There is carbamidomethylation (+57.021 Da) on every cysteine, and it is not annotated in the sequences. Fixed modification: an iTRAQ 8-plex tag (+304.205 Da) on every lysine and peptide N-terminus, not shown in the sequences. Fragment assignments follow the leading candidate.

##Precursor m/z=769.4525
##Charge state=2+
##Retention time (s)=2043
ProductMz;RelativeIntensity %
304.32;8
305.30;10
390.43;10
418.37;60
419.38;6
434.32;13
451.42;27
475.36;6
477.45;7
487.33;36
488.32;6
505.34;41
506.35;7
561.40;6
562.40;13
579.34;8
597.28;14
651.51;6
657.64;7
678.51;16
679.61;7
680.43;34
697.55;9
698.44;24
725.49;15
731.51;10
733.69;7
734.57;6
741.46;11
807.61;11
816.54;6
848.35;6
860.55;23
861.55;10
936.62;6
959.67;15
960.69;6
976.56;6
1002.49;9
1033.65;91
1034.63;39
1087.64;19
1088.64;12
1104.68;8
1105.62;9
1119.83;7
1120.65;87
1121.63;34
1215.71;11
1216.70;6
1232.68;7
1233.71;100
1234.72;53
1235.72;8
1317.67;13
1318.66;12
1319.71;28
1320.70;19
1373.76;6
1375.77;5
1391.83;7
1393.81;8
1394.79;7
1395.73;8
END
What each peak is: y(1) 451.42; y(2) 579.34; y(3) 678.51; y(4) 807.61; y(5) 936.62; y(6) 1033.65; y(7) 1120.65; b(1) 418.37; b(2) 505.34; b(4) 731.51; b(5) 860.55; b(6) 959.67; b(7) 1087.64; y(1)-NH3 434.32; y(2)-H2O 561.40; y(2)-NH3 562.40; b(2)-H2O 487.33; a(1) 390.43; a(2) 477.45; b(1) M+1 419.38; b(2) M+1 506.35; y(3) M+1 679.61; b(5) M+1 861.55; b(6) M+1 960.69; y(6) M+1 1034.63; b(7) M+1 1088.64; y(7) M+1 1121.63
Shortlist: {"LSPEEVQK": "99%"}
Elemental formula: C54[13C]14H116N16[15N]2O21 | Precursor error: -4.4 ppm | Matched intensity: 55% | Cleavages seen: 7 of 7 | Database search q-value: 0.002 | Order not shown by the fragments: none

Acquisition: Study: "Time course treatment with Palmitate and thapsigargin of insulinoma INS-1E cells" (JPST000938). The origin of the sample is Rattus rattus. Sample conditions: material: INS-1E insulinoma cells; strain: INS-1E. Proteins were subjected to digestion with trypsin. MS/MS on LTQ Orbitrap Velos, fragmentation by CID. The fragment scans are low resolution (about ±0.5 m/z).